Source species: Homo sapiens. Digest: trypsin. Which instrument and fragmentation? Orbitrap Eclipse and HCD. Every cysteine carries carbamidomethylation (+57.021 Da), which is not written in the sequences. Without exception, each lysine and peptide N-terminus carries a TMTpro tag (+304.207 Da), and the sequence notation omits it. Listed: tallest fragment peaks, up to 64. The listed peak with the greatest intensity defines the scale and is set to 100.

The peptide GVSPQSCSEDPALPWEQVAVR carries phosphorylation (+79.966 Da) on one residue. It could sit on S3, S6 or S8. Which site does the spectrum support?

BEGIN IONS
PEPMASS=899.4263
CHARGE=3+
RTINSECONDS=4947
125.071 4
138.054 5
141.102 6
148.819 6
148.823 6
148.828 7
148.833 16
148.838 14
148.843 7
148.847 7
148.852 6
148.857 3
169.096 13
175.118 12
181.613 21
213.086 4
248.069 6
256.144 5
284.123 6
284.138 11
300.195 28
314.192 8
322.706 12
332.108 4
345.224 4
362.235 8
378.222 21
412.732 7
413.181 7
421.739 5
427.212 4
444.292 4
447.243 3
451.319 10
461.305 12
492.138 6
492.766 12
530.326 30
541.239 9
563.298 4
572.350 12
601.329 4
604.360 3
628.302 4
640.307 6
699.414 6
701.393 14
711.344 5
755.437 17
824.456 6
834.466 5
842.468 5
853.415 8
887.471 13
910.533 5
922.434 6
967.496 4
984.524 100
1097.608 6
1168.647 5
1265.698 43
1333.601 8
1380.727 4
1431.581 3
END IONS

b3 at 628.302 and b5 at 853.415 will fit S3 but will not fit S6. The ions b3 at 628.302, b5 at 853.415 and y16++ at 922.434 fit S3 and not S8. The residue carrying it is S3: GVS[Phospho]PQSCSEDPALPWEQVAVR.

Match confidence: firm
Interpreted peaks: {"175.118": "y1", "345.224": "y3", "444.292": "y4", "572.350": "y5", "701.393": "y6", "887.471": "y7", "984.524": "y8", "492.766": "y8++", "1097.608": "y9", "1168.647": "y10", "1265.698": "y11", "1380.727": "y12", "922.434": "y16++", "362.235": "b1", "461.305": "b2", "628.302": "b3", "853.415": "b5", "1431.581": "b10", "967.496": "y8-NH3", "530.326": "b3-H3PO4", "755.437": "b5-H3PO4", "842.468": "b6-H3PO4", "1333.601": "b10-H3PO4", "141.102": "internal PA-CO", "169.096": "internal PA", "213.086": "internal DP", "248.069": "internal SC", "256.144": "internal PW-CO", "284.123": "internal DPA", "284.138": "internal PW", "332.108": "internal SED", "413.181": "internal PWE", "492.138": "internal CSED", "541.239": "internal PWEQ", "640.307": "internal PWEQV", "711.344": "internal PWEQVA"}